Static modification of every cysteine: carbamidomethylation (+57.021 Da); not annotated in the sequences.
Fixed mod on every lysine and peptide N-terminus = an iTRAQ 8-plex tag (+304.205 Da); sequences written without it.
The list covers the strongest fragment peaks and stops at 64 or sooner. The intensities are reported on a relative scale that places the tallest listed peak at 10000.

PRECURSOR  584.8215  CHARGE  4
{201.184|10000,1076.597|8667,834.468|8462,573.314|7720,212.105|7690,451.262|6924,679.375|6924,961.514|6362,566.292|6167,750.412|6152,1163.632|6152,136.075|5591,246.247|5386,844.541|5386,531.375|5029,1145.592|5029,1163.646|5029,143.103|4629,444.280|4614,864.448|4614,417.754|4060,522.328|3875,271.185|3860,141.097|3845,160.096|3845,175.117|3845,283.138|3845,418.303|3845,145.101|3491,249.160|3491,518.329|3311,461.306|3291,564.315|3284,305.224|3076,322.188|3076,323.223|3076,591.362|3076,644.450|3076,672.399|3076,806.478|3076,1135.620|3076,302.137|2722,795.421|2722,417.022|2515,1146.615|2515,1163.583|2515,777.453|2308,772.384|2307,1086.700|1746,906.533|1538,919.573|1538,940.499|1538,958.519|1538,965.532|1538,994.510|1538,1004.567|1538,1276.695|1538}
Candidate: RFPELESLVPNALDYIR (confident)
Chemical formula: C100[13C]7H170N27[15N]O30; Intensity explained: 41%; Backbone bonds with an ion: 12 of 16; Protein match: U4/U6 small nuclear ribonucleoprotein Prp31 (Prpf31, Q8CCF0); Location: 121-137; Taxon: Mus musculus; Observed mass: 2335.257 Da; Stretches of unproven order: F2-E4, L5-E6, Y15-I16
Labelled peaks: b6 1076.60, b4 834.47, b7-18^2 573.31, y3 451.26, y5 679.38, y8 961.51, y4 566.29, y6 750.41, b7 1163.63, imm Y 136.08, y7 864.45, y1 175.12, int(PNA) 283.14, b1 461.31, b2-17 591.36, a4 806.48, b7-17 1146.62, b8 1276.70

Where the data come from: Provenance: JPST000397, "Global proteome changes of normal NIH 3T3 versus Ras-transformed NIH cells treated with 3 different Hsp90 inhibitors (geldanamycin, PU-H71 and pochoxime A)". This one is from Mus musculus. Recorded for this sample: material: cultured fibroblast cells; time: 24 h treatment; medium: DMEM with 10% fetal bovine serum; mixed in run: normal NIH-3T3 and Ras-transformed NIH-3T3 cells treated with vehicle (DMSO), geldanamycin, PU-H71 or pochoxime A. Digestion of the proteins employed trypsin. Instrument for these spectra: TripleTOF 5600.